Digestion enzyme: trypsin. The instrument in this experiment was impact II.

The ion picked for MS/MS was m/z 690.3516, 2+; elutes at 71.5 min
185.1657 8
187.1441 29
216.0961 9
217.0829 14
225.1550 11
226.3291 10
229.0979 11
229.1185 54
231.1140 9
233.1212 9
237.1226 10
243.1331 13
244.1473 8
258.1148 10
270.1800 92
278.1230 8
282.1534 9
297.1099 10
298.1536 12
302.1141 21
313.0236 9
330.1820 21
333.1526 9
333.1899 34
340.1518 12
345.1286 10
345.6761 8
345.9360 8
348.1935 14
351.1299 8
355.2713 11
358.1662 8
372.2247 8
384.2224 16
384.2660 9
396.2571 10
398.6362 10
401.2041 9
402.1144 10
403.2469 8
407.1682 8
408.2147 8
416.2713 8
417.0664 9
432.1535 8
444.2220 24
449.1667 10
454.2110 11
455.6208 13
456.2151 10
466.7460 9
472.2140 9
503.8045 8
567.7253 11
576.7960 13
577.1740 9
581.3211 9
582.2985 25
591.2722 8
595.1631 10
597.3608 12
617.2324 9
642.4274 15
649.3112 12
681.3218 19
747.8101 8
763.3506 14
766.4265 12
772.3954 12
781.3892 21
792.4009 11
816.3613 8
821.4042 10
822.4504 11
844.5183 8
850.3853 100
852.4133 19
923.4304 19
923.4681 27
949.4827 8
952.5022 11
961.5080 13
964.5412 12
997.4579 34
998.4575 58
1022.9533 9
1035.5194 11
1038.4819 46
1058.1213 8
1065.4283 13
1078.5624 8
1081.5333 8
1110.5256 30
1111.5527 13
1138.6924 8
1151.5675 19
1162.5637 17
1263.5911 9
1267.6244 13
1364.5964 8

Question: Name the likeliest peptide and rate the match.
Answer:
  VELDAATFAEWK | strong, 90%

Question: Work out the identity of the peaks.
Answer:
* 229.1185 = b2
* 333.1899 = y2
* 444.2220 = y3-H2O
* 781.3892 = y6
* 852.4133 = y7
* 923.4681 = y8
* 1038.4819 = y9
* 1151.5675 = y10
* 1263.5911 = y11-NH3

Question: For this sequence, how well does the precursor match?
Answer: Against the calculated m/z of 690.3457, the error is +8.5 ppm.

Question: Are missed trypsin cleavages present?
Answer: No.